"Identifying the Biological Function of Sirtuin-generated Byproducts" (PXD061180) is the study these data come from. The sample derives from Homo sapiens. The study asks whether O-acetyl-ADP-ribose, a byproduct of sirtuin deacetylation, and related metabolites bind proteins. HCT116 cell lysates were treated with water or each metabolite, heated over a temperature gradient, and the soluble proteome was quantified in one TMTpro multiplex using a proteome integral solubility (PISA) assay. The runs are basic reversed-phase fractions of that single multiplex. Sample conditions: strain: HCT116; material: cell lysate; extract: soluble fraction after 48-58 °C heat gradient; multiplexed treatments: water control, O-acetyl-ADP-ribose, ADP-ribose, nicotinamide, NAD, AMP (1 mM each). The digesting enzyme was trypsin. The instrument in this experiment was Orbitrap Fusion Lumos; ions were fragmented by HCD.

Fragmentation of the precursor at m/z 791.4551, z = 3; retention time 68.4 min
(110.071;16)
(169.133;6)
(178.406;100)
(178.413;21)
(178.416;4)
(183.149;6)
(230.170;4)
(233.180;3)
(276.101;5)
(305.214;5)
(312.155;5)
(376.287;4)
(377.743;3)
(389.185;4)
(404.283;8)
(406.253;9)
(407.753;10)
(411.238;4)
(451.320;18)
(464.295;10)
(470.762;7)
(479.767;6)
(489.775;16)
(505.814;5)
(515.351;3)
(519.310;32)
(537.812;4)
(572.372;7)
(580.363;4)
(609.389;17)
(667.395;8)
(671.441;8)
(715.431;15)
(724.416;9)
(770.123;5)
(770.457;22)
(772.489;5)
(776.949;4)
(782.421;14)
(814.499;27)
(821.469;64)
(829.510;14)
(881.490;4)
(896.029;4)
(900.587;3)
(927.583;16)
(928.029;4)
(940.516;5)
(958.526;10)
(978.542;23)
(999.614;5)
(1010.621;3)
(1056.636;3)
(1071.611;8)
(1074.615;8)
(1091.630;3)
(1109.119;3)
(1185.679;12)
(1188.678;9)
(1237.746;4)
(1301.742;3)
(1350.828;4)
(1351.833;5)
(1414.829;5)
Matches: {"[+304.2071]-VDPVVIM[+15.9949]QVIHPDGTK[+304.2071]": "99%"}
Mass error: +0.2 ppm
From protein: NAD-capped RNA hydrolase NUDT12 (NUDT12, Q9BQG2)
Peak labels: 110.071 immonium H, 276.101 internal M[+15.9949]Q, 305.214 intact tag, 312.155 internal DPV, 376.287 a1, 389.185 internal IM[+15.9949]Q, 404.283 b1, 411.238 y5^2, 451.320 y1, 470.762 y6-H2O^2, 479.767 y6^2, 519.310 b2, 609.389 y3, 715.431 b4, 724.416 y4, 770.123 precursor-CH4SO^3, 814.499 b5, 821.469 y5, 927.583 b6, 940.516 y6-H2O, 958.526 y6, 1010.621 b7-CH4SO, 1071.611 y7, 1074.615 b7, 1237.746 b9-CH4SO, 1301.742 b9, 1350.828 b10-CH4SO, 1351.833 b10-CH4SO+i, 1414.829 b10